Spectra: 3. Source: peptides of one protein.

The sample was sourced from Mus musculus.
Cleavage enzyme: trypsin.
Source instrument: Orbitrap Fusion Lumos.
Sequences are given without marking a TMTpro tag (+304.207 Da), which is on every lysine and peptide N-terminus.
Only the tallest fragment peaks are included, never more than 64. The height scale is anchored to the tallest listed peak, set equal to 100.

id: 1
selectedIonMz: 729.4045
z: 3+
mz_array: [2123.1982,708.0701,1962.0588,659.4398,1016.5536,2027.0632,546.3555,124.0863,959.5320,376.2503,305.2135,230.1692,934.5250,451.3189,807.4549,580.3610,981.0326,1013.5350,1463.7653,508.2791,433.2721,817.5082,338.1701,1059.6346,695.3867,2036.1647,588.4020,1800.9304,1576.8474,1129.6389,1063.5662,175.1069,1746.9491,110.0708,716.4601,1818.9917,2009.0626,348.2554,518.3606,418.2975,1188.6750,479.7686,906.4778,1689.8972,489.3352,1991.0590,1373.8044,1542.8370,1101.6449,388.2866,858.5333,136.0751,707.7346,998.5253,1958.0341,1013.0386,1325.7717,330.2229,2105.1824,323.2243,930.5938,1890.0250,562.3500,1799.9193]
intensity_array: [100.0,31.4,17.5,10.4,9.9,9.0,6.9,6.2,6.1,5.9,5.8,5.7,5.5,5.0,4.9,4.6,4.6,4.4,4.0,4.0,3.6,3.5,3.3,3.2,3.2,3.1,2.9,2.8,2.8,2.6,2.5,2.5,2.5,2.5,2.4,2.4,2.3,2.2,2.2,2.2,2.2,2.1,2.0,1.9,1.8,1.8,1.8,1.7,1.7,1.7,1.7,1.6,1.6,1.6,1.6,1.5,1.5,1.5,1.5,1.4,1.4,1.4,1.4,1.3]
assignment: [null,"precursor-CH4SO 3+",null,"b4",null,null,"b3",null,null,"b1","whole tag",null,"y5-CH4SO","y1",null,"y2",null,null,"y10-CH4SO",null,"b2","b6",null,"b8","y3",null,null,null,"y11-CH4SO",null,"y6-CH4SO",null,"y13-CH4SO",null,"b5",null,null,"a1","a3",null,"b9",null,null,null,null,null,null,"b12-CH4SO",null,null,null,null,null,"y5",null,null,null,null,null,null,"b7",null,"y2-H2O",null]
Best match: AGLLGTLEEM[Oxidation]RDEK - 99%

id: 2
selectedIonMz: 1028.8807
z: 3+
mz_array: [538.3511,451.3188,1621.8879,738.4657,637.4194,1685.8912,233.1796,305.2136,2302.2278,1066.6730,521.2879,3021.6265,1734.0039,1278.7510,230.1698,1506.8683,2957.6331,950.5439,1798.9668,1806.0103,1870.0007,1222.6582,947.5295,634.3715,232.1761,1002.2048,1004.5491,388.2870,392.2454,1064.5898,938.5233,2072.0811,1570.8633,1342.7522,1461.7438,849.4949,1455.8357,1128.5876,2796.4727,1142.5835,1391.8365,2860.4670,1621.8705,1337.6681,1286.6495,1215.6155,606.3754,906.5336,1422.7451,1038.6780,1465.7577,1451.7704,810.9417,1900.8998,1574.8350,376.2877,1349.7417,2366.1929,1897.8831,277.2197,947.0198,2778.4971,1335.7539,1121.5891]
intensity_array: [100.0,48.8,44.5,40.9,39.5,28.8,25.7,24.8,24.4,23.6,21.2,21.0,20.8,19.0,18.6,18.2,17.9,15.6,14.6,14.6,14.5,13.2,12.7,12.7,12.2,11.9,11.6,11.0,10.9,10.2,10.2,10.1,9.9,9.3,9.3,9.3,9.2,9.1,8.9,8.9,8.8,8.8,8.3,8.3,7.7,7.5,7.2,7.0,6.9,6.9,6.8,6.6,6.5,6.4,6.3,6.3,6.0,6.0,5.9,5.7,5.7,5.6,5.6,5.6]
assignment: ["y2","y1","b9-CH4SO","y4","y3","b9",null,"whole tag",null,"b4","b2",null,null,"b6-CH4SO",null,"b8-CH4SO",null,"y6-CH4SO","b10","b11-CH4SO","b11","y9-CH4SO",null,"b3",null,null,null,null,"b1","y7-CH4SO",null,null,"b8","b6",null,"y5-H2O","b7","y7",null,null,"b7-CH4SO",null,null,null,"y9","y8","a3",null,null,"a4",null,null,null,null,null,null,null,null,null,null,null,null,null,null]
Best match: SELKM[Oxidation]EIDDLASNM[Oxidation]ETVSK - 99%

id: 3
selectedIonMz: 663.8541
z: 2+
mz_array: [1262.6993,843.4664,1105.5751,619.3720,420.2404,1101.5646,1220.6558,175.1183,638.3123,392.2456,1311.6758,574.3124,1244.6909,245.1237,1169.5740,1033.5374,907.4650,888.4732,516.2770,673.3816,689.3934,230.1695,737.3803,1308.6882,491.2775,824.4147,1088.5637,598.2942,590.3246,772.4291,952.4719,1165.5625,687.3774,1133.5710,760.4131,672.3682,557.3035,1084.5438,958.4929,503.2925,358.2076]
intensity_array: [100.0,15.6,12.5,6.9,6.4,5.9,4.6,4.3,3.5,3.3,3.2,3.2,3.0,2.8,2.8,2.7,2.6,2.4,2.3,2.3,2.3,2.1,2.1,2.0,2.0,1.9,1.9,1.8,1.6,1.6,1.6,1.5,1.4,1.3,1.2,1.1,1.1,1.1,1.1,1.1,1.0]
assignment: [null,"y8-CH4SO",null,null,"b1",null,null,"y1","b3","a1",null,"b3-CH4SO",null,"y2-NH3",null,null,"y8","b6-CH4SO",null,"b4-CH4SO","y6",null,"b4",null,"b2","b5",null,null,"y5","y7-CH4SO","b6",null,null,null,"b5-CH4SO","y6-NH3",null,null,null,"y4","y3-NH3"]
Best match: DAM[Oxidation]VSQLSR - 99%

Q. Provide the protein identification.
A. Myosin-4 (Myh4, Q5SX39).